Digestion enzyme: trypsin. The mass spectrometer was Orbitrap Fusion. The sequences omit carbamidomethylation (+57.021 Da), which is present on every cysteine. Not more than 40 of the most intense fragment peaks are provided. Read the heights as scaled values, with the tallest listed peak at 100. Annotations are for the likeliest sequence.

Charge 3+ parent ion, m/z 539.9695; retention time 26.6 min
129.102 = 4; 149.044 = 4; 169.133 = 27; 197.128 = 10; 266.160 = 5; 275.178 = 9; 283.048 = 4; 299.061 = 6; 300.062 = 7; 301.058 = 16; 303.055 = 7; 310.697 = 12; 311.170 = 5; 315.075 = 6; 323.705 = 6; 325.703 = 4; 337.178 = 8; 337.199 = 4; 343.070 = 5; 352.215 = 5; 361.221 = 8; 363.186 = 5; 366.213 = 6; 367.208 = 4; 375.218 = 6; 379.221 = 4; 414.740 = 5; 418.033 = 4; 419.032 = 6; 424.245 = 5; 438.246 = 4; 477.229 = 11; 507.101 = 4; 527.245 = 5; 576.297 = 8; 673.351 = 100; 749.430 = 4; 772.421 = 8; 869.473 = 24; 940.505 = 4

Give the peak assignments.
363.186 y3 +SEK, 477.229 y4 +N, 576.297 y5 +V, 673.351 y6 +P, 337.178 y6^2+, 772.421 y7 +V, 869.473 y8 +P, 940.505 y9 +A, 266.160 b2 +HK, 367.208 b3 +T, 749.430 b7, 375.218 b7^2+, 129.102 y1-H2O, 366.213 b7-H2O^2+, 414.740 b8-H2O^2+, 169.133 int. PV-CO, 197.128 int. PV, 311.170 int. PVN, 527.245 int. PVNSE

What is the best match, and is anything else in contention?
HKTPITAPVPVNSEK, probability 99%